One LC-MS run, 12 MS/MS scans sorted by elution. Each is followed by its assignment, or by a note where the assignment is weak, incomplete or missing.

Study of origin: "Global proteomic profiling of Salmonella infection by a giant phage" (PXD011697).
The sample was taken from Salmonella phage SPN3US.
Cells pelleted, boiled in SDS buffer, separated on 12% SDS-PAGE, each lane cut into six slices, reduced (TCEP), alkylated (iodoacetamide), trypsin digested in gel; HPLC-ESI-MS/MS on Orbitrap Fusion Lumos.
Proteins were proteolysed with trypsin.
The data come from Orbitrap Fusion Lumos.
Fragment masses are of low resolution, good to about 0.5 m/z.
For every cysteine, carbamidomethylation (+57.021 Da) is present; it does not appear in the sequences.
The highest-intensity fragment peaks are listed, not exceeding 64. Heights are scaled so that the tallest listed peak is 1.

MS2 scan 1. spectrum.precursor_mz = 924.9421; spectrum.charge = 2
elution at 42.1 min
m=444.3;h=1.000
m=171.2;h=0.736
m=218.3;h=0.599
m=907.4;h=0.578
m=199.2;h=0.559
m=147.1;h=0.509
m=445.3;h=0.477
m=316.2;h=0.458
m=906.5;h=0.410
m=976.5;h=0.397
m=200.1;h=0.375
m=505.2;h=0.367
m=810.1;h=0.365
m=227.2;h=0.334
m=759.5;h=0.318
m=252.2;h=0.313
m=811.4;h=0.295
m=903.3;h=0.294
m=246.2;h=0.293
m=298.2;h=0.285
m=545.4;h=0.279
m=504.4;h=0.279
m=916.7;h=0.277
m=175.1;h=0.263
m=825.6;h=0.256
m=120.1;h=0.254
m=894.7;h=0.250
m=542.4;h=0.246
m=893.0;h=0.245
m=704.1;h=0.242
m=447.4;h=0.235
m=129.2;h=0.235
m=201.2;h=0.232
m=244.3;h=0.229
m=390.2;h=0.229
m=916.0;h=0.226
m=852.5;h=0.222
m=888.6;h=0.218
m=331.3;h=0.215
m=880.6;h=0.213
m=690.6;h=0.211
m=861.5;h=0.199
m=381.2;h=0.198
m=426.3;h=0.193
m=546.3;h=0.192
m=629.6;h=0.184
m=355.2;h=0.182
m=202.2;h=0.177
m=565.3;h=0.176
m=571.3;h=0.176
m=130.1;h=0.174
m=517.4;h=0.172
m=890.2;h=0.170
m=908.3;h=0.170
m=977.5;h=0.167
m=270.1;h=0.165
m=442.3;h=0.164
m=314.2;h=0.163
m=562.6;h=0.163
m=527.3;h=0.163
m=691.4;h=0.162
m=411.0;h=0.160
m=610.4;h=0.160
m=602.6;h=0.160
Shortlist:
1. VVDQEDADGRFATPEAK at M+1 (high, 99%)
Mods: none; Cleavages seen: 9 of 16; Stretches of unproven order: D6-D8, G9-A12, P14-E15
Ion assignments: 444.3 [y4], 171.2 [a2], 218.3 [y2], 199.2 [b2], 147.1 [y1], 976.5 [y9], 545.4 [y5], 825.6 [y15++], 120.1 [imm. F], 129.2 [y1-H2O], 571.3 [b5], 977.5 [y9 M+1], 442.3 [b4], 314.2 [b3]

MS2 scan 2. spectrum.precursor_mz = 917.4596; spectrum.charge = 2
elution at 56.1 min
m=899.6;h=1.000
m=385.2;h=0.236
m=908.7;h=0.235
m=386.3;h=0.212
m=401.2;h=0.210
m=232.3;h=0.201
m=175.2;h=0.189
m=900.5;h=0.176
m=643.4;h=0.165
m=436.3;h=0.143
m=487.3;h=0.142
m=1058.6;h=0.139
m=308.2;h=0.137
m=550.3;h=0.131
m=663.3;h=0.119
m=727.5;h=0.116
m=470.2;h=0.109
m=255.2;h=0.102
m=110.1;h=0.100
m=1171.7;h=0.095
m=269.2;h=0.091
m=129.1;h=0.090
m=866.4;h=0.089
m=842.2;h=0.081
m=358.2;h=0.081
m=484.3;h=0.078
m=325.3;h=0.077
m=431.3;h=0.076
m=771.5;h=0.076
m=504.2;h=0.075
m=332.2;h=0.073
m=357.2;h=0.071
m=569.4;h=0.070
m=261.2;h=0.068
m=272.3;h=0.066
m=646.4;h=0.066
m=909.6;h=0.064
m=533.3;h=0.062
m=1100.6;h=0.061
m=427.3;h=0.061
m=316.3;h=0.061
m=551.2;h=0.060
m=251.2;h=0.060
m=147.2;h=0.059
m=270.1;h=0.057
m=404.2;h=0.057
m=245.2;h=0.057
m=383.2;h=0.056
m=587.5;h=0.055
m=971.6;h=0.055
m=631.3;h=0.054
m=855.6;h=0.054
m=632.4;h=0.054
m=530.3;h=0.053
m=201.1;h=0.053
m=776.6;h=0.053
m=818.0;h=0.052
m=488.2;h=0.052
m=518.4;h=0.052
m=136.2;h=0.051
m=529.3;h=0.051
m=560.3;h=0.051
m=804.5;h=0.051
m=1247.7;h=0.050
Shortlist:
1. [Delta:H(2)C(2)]-SGHQNLLSEAQPELER (fairly high, 85%)
2. none of these (very low, 15%)
Mods: an acetaldehyde adduct on the N-terminus; Cleavages seen: 9 of 15; Stretches of unproven order: S1-H3, E9-A10, P12-E15
Ion assignments: 908.7 [precursor-H2O++], 175.2 [y1], 643.4 [y5], 436.3 [b4], 1058.6 [y9], 308.2 [b3], 550.3 [b5], 663.3 [b6], 110.1 [imm. H], 1171.7 [y10], 771.5 [y6], 646.4 [b6-NH3], 533.3 [b5-NH3], 551.2 [b5 M+1], 971.6 [y8], 776.6 [b7], 529.3 [y4-NH3]

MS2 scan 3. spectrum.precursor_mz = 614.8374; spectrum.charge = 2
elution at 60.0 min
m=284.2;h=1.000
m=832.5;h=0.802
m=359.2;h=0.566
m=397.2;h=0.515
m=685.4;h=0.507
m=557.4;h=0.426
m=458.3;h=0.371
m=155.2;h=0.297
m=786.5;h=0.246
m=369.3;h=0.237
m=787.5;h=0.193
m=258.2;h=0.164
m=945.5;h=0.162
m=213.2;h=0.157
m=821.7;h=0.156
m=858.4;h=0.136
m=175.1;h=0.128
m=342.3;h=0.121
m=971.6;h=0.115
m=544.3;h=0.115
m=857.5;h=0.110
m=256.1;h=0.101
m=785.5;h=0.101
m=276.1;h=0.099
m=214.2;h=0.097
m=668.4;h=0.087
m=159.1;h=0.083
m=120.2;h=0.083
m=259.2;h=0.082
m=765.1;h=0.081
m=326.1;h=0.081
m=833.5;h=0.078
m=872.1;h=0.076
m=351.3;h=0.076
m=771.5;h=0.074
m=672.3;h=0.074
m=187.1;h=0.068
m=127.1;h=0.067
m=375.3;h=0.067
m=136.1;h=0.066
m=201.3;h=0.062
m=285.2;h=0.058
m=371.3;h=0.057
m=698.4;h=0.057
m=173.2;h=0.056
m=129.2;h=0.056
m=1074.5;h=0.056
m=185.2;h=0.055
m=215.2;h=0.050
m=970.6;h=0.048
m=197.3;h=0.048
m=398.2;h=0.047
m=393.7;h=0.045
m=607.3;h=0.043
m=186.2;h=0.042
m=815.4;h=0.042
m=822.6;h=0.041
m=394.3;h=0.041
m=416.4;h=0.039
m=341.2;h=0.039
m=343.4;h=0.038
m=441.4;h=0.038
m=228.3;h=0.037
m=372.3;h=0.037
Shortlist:
1. [Delta:H(2)C(2)]-AGEIFQVVPSR (fairly high, 90%)
Mods: an acetaldehyde adduct on the N-terminus; Cleavages seen: 8 of 10; Stretches of unproven order: A1-G2, P9-S10
Ion assignments: 284.2 [b3], 832.5 [y7], 359.2 [y3], 397.2 [b4], 685.4 [y6], 557.4 [y5], 458.3 [y4], 155.2 [b2], 369.3 [a4], 945.5 [y8], 175.1 [y1], 342.3 [y3-NH3], 544.3 [b5], 256.1 [a3], 668.4 [y6-NH3], 120.2 [imm. F], 833.5 [y7 M+1], 771.5 [b7], 672.3 [b6], 127.1 [a2], 1074.5 [y9], 398.2 [b4 M+1], 815.4 [y7-NH3], 341.2 [y3-H2O], 441.4 [y4-NH3]

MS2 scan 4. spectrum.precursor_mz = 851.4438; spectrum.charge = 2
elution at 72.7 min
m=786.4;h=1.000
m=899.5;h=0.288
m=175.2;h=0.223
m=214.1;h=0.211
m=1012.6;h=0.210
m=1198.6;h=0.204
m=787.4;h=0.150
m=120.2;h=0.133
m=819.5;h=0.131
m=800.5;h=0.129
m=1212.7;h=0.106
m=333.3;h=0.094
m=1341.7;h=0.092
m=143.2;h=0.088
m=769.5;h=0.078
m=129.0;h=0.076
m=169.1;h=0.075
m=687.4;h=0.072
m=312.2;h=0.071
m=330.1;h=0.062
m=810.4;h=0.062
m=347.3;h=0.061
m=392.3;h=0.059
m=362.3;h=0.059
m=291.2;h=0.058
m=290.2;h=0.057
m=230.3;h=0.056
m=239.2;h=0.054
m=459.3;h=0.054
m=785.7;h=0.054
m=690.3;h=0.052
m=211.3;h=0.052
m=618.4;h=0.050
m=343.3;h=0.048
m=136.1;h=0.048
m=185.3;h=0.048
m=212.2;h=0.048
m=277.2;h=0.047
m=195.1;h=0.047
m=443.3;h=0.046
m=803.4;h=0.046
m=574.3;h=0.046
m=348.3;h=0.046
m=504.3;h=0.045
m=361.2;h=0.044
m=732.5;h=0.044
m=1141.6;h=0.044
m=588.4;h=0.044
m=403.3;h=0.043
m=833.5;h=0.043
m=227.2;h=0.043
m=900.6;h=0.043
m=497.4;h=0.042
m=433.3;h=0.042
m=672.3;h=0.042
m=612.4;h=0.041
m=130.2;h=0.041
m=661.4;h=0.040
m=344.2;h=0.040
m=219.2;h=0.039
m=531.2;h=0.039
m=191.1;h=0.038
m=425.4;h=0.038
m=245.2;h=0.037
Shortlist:
1. AAAFE[Methyl]GELIPASQIDR (fairly high, 90%)
Mods: methylation on E5; Cleavages seen: 12 of 15; Stretches of unproven order: P10-A11, S12-Q13
Ion assignments: 786.4 [y7], 899.5 [y8], 175.2 [y1], 214.1 [b3], 1012.6 [y9], 1198.6 [y11], 787.4 [y7 M+1], 120.2 [imm. F], 333.3 [a4], 1341.7 [y12], 143.2 [b2], 290.2 [y2], 690.3 [b7], 618.4 [y5], 343.3 [b4-H2O], 803.4 [b8], 504.3 [b5], 361.2 [b4], 1141.6 [y10], 403.3 [y3], 900.6 [y8 M+1]

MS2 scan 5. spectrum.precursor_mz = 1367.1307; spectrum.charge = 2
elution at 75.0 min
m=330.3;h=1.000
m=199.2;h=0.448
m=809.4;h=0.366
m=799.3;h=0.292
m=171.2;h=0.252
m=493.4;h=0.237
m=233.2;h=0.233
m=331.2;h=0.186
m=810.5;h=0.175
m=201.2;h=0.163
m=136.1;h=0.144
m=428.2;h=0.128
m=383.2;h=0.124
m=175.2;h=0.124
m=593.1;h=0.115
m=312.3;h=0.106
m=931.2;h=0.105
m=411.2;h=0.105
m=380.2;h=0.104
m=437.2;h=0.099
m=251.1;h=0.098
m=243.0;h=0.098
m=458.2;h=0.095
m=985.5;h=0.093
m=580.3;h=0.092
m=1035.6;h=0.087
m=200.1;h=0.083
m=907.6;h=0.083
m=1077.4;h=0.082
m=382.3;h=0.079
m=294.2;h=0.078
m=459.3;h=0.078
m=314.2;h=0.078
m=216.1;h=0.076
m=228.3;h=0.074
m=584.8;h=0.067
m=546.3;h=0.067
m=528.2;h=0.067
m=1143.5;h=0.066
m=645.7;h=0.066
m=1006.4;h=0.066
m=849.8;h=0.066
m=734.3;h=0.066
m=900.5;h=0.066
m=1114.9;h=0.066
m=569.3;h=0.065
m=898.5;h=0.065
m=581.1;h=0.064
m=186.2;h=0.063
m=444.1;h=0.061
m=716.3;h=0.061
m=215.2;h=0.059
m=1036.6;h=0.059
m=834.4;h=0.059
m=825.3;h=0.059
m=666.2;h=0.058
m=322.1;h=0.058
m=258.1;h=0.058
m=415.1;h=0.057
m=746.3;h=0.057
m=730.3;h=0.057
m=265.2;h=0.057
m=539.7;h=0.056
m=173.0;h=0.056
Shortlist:
1. AELNPQRPESFYGGGAEGYTDYPTL at M+1 (fairly high, 90%)
Mods: none; Cleavages seen: 9 of 24; Stretches of unproven order: A1-E2, P5-R7, P8-E9, S10-G18, Y19-D21, T24-L25
Ion assignments: 330.3 [y3], 809.4 [b7], 493.4 [y4], 233.2 [y2], 810.5 [b7 M+1], 201.2 [b2], 136.1 [imm. Y], 428.2 [b4], 312.3 [y3-H2O], 931.2 [b18++], 411.2 [b4-NH3], 1035.6 [b9], 314.2 [b3], 215.2 [y2-H2O], 1036.6 [b9 M+1]

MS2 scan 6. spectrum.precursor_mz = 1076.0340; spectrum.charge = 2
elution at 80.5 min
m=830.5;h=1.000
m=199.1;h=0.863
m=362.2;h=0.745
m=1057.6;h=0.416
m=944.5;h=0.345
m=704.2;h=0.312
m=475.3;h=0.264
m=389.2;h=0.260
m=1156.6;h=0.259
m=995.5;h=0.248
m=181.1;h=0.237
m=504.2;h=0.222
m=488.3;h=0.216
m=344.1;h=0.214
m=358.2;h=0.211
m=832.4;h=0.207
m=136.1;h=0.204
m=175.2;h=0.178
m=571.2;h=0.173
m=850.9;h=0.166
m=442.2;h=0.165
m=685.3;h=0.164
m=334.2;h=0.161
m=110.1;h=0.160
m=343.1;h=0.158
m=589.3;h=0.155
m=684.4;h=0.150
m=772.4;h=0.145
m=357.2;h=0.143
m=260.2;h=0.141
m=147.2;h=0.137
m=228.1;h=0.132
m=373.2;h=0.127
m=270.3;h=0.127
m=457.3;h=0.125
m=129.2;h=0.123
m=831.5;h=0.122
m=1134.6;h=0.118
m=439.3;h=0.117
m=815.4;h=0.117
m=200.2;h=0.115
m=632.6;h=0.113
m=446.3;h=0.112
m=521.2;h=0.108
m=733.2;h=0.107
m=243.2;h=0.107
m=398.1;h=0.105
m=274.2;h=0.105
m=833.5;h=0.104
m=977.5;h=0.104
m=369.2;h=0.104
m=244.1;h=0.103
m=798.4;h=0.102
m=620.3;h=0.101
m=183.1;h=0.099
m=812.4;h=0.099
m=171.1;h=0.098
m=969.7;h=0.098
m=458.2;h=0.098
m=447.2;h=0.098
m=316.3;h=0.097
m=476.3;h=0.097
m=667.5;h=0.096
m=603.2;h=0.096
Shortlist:
1. [Acetyl]-VGYINDQYVLNPTQDELK (fairly high, 90%)
Mods: acetylation on the N-terminus; Cleavages seen: 15 of 17; Stretches of unproven order: V1-G2, T13-Q14
Ion assignments: 830.5 [y7], 199.1 [b2], 362.2 [b3], 1057.6 [y9], 944.5 [y8], 704.2 [b6], 475.3 [b4], 389.2 [y3], 1156.6 [y10], 995.5 [b8], 181.1 [b2-H2O], 504.2 [y4], 344.1 [b3-H2O], 832.4 [b7], 136.1 [imm. Y], 571.2 [b5-H2O], 334.2 [a3], 589.3 [b5], 260.2 [y2], 147.2 [y1], 457.3 [b4-H2O], 129.2 [y1-H2O], 831.5 [y7 M+1], 815.4 [b7-NH3], 733.2 [y6], 243.2 [y2-NH3], 833.5 [b7 M+1], 977.5 [b8-H2O], 812.4 [y7-H2O], 171.1 [a2], 476.3 [b4 M+1]

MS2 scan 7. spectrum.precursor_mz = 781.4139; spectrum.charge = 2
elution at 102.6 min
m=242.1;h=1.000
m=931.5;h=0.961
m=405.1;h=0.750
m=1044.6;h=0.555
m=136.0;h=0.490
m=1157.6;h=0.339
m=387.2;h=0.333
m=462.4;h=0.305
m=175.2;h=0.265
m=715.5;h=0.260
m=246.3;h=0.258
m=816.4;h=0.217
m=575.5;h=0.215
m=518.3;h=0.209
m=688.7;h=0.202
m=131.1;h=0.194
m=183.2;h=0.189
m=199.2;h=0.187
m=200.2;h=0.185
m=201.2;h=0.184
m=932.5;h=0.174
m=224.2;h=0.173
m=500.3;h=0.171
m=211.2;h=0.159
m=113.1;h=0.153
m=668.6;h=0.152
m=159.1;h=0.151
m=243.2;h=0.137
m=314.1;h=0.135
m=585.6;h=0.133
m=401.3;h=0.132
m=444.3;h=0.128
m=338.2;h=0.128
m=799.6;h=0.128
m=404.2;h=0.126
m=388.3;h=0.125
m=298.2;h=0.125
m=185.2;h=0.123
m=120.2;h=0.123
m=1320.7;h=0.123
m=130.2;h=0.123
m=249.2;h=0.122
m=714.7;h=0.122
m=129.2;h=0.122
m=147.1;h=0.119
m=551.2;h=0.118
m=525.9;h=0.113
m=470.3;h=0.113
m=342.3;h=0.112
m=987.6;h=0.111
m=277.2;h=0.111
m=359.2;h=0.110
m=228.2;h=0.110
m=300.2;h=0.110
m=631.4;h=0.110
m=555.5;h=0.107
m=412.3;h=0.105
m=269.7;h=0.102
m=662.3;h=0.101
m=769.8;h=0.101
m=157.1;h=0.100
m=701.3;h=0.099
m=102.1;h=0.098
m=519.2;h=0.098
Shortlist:
1. [Acetyl]-AQYLIDQLLSEAR (medium, 80%)
2. none of these (very low, 20%)
Ion assignments: 242.1 [b2], 931.5 [y8], 405.1 [b3], 1044.6 [y9], 136.0 [imm. Y], 1157.6 [y10], 387.2 [b3-H2O], 462.4 [y4], 175.2 [y1], 246.3 [y2], 816.4 [y7], 575.5 [y5], 518.3 [b4], 688.7 [y6], 932.5 [y8 M+1], 224.2 [b2-H2O], 500.3 [b4-H2O], 444.3 [y4-H2O], 799.6 [y7-NH3], 1320.7 [y11], 987.6 [b8], 228.2 [y2-H2O], 631.4 [b5], 157.1 [y1-H2O], 519.2 [b4 M+1]

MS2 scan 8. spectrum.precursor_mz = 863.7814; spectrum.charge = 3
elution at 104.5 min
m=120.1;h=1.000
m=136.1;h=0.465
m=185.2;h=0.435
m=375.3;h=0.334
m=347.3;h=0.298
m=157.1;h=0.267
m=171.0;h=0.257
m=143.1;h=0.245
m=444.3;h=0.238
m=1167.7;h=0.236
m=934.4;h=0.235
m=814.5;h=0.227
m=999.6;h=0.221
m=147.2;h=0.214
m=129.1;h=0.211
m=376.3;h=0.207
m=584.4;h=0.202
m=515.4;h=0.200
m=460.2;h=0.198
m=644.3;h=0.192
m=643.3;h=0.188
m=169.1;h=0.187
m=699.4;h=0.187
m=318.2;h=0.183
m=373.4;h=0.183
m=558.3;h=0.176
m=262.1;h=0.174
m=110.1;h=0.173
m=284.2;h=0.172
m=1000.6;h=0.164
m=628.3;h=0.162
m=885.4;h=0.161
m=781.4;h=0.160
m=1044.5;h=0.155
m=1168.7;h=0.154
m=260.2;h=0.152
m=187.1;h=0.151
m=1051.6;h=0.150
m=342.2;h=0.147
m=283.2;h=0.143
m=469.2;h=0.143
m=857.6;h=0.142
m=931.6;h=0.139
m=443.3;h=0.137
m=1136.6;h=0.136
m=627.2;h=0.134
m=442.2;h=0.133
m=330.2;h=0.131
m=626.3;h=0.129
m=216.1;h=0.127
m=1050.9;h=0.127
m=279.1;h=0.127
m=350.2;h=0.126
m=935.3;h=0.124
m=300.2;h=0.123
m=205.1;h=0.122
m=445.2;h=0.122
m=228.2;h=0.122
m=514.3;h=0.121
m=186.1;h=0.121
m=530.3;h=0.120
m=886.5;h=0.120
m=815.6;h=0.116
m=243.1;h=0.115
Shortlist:
1. LGFGIYN[Deamidated]VHTGFDPANADALAALLK (medium, 65%)
2. LGFGIYNVHTGFDPAN[Deamidated]ADALAALLK (very low, 20%)
3. none of these (very low, 15%)
Too few site-determining ions to place the modification firmly.
Ion assignments (top candidate): 120.1 [imm. F], 136.1 [imm. Y], 375.3 [b4], 347.3 [a4], 171.0 [b2], 143.1 [a2], 444.3 [y4], 1167.7 [y12], 814.5 [y8], 999.6 [y10], 147.2 [y1], 129.1 [y1-H2O], 584.4 [y12++], 515.4 [y5], 699.4 [y7], 318.2 [b3], 373.4 [y3], 110.1 [imm. H], 1000.6 [y10 M+1], 628.3 [y6], 885.4 [y9], 1168.7 [y12 M+1], 260.2 [y2], 187.1 [y3++], 1051.6 [y20++], 443.3 [y9++], 1136.6 [y22++], 300.2 [b3-H2O], 815.6 [y8 M+1]

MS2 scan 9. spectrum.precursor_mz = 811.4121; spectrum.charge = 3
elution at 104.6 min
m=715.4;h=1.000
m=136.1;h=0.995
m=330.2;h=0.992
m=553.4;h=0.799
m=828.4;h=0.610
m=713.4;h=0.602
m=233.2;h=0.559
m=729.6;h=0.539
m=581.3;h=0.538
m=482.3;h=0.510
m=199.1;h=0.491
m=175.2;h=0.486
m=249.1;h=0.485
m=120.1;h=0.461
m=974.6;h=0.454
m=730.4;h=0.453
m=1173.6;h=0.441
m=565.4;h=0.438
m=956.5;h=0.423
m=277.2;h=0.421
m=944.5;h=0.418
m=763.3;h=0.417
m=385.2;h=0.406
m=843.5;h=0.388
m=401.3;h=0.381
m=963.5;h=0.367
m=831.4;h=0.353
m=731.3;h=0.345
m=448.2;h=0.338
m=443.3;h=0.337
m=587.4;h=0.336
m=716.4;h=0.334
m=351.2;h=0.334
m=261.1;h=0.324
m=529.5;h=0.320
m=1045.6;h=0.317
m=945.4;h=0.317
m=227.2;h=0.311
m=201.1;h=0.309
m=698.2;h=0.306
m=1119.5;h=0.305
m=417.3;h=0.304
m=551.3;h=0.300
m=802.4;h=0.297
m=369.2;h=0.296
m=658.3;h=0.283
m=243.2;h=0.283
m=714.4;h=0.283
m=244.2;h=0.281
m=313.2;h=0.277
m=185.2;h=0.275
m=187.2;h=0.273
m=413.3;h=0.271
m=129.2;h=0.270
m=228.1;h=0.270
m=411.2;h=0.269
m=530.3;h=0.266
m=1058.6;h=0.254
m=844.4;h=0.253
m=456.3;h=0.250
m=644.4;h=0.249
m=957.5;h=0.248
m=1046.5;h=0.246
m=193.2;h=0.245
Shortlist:
1. LLEEPSQ[Deamidated]FIAALYQDCPPLAR (medium, 75%)
2. LLEEPSQFIAALYQDCPPLAR at M+1 (very low, 15%)
Either deamidation, or the instrument picked a heavier isotope.
Ion assignments (top candidate): 136.1 [imm. Y], 553.4 [y5], 828.4 [y7], 713.4 [y6], 199.1 [a2], 175.2 [y1], 120.1 [imm. F], 974.6 [y17++], 565.4 [b10++], 956.5 [y8], 227.2 [b2], 1119.5 [y9], 243.2 [b4++], 714.4 [y6 M+1], 1058.6 [b9], 456.3 [y4], 957.5 [y8 M+1]

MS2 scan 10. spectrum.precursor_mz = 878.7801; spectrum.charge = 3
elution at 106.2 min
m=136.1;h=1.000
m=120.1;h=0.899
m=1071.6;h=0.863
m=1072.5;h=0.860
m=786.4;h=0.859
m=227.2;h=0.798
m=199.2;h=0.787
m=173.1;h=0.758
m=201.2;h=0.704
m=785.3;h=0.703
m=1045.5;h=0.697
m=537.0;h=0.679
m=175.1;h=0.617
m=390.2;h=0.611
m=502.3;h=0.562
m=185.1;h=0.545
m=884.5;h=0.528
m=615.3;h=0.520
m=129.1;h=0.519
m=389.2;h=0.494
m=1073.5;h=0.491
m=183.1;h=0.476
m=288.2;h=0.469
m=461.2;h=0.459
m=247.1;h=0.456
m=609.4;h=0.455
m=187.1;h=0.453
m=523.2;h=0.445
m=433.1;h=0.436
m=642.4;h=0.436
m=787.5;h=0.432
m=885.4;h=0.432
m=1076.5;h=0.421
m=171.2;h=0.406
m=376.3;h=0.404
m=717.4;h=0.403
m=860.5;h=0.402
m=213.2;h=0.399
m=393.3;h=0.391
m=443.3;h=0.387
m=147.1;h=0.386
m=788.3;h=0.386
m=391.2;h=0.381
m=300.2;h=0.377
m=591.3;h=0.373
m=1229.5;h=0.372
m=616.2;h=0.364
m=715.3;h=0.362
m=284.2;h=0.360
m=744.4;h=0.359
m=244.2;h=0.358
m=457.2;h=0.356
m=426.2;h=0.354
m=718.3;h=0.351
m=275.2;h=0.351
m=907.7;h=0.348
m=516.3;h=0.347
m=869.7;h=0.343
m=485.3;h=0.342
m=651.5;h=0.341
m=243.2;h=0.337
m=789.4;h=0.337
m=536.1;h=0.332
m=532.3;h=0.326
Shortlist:
1. SLSAQYEHTIVVTENGCEILTLR at M+1 (medium, 80%)
2. SLSAQYEHTIVVTEN[Deamidated]GCEILTLR (very low, 5%)
Either deamidation, or the instrument picked a heavier isotope.
Ion assignments (top candidate): 136.1 [imm. Y], 173.1 [a2], 175.1 [y1], 502.3 [y4], 615.3 [y5 or b11++], 389.2 [y3], 183.1 [b2-H2O], 288.2 [y2], 1229.5 [b11], 715.3 [b13++], 744.4 [y6]

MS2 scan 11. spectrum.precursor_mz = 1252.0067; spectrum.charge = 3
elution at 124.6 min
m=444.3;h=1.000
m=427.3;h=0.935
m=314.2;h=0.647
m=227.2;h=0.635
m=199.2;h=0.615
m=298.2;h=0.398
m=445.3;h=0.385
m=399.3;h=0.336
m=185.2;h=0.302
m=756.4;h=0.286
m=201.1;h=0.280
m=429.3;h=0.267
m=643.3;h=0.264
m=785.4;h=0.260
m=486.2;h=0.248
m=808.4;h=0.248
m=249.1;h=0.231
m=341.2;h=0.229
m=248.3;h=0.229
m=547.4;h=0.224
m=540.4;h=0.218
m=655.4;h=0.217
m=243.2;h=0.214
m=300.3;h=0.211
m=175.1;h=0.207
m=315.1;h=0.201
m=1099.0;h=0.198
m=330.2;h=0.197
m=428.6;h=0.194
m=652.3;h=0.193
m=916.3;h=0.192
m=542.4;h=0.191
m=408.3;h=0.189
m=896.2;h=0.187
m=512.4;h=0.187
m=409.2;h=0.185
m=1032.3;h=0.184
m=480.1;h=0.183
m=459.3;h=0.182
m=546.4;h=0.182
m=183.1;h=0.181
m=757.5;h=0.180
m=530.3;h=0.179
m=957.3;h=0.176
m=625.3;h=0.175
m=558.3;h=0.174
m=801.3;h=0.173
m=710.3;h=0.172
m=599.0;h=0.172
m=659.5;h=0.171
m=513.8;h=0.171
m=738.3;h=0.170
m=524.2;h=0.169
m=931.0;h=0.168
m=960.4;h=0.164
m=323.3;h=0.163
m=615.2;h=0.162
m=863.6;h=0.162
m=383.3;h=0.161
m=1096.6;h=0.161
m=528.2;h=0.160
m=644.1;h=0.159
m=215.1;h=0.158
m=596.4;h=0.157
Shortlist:
1. LIAELDTPAATLSEDLALNADPLVKIYEDTLPVTK at M+1 (fairly high, 85%)
2. none of these (very low, 15%)
Mods: none; Cleavages seen: 8 of 34; Stretches of unproven order: L5-D6, P8-T11, L12-L31, P32-V33, T34-K35
Ion assignments: 444.3 [y4], 427.3 [b4], 227.2 [b2], 199.2 [a2], 298.2 [b3], 445.3 [y4 M+1], 399.3 [a4], 756.4 [b7], 248.3 [y2], 655.4 [b6], 512.4 [a5], 757.5 [b7 M+1], 1096.6 [b11]

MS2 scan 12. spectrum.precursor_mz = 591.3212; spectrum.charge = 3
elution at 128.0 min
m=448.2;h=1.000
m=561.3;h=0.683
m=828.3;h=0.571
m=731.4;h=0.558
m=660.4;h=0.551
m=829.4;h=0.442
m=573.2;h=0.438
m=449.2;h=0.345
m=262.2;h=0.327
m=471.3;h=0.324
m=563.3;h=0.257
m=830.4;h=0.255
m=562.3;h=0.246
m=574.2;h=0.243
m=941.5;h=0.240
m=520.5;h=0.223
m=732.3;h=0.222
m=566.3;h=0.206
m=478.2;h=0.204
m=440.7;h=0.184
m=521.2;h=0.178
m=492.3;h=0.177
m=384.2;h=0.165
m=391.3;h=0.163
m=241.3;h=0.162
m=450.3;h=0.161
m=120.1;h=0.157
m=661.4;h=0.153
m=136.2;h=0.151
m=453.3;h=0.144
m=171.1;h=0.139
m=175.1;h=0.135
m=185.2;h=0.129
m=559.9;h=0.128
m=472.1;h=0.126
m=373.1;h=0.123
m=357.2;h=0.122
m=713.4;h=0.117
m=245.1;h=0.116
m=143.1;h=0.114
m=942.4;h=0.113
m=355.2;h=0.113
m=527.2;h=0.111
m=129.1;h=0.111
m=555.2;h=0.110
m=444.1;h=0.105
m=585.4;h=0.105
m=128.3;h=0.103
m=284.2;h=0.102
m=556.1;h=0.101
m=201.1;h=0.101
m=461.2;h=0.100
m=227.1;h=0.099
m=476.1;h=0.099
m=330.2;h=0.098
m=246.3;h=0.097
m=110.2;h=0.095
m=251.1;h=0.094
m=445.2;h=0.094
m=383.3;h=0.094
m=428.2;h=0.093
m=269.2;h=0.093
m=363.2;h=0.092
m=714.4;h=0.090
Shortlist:
1. [Carbamyl]-LLDSLEDIVAVLGESR (low, 45%)
2. none of these (low, 55%)
Ion assignments: 448.2 [y4], 561.3 [y5], 731.4 [y7], 660.4 [y6], 449.2 [y4 M+1], 262.2 [y2], 562.3 [y5 M+1], 732.3 [y7 M+1], 391.3 [y3], 661.4 [y6 M+1], 175.1 [y1], 373.1 [y3-H2O], 357.2 [a3], 713.4 [y7-H2O], 245.1 [y2-NH3], 129.1 [a1]